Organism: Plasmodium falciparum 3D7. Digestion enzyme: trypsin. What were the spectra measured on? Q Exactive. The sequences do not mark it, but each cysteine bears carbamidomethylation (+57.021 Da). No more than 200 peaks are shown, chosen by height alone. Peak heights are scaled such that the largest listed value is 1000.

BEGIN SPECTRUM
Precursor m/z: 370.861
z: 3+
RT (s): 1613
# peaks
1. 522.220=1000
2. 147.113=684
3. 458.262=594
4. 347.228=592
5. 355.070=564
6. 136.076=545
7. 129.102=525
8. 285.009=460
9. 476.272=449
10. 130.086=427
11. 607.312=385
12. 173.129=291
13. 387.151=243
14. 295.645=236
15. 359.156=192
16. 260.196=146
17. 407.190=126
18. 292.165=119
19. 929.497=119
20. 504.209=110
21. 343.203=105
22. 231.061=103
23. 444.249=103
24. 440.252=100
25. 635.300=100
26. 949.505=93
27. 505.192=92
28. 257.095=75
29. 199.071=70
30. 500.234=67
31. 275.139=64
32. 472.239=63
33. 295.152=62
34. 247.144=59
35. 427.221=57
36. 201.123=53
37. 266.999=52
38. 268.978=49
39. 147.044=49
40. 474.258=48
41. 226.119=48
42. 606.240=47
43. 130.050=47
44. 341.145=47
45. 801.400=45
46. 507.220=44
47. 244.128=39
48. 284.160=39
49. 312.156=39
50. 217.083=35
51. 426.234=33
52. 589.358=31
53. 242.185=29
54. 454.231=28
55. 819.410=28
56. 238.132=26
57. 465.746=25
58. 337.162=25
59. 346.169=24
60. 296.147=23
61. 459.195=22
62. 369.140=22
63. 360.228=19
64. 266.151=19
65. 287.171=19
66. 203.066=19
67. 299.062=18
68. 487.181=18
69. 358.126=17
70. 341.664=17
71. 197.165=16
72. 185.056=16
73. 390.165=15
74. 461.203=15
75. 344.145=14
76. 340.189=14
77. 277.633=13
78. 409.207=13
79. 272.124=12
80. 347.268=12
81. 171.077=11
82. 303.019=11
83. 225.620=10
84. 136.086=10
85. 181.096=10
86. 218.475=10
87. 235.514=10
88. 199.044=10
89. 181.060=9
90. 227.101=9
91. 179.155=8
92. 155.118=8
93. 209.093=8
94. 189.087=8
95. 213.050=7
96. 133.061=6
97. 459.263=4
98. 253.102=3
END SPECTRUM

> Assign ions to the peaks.
129.102 is y1-H2O, 130.086 is y1-NH3, 136.076 is immonium Y, 147.113 is y1, 173.129 is internal SI-CO, 189.087 is internal ES-CO, 199.071 is internal ES-H2O, 201.123 is internal SI, 203.066 is internal DD-CO, 217.083 is internal ES, 231.061 is internal DD, 242.185 is y2-H2O, 244.128 is internal KD, 253.102 is b4-NH3(2+), 260.196 is y2, 275.139 is b2-NH3, 292.165 is b2, 344.145 is internal DDL, 347.228 is y3, 359.156 is internal KDD, 390.165 is b3-NH3, 407.190 is b3, 458.262 is y4-H2O, 459.263 is y4-H2O iso1, 465.746 is y8-NH3(2+), 472.239 is internal KDDL, 474.258 is y8(2+), 476.272 is y4, 504.209 is b4-H2O, 505.192 is b4-NH3, 522.220 is b4, 589.358 is y5, 607.312 is a5, 635.300 is b5, 801.400 is y7-H2O, 819.410 is y7, 929.497 is y8-H2O

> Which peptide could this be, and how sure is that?
YKDDLESIK (secure, 99%)

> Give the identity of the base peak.
m/z 522.220 = b4; the first 4 residues (YKDD), charge 1+.

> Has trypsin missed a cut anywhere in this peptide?
1, located after K2.